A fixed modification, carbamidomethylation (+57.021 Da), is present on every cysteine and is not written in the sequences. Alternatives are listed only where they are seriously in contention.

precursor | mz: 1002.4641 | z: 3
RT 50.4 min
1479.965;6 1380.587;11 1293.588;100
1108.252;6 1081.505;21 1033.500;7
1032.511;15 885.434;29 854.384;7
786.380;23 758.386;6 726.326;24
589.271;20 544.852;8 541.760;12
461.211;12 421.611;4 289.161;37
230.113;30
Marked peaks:
289.161: y2 +NR
461.211: y4 +GD
589.271: y5 +Q
726.326: y6 +H
854.384: y7 +Q
1081.505: y10 +GAV
1293.588: y12 +PD
786.380: b7
885.434: b8 +V
1032.511: b9 +F
Candidate sequences:
#1 VLSDSHFVFYNNTTSPDGAVQHQGDNR - 0.90
PTMs: none | Bond coverage: 10 of 26 | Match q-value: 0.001 | Precursor neutral mass: 3004.370 Da | Residues whose order the peaks leave open: V1-F7, Y10-S15, P16-D17, G18-V20, G24-D25, N26-R27

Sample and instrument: Proteolysis: trypsin.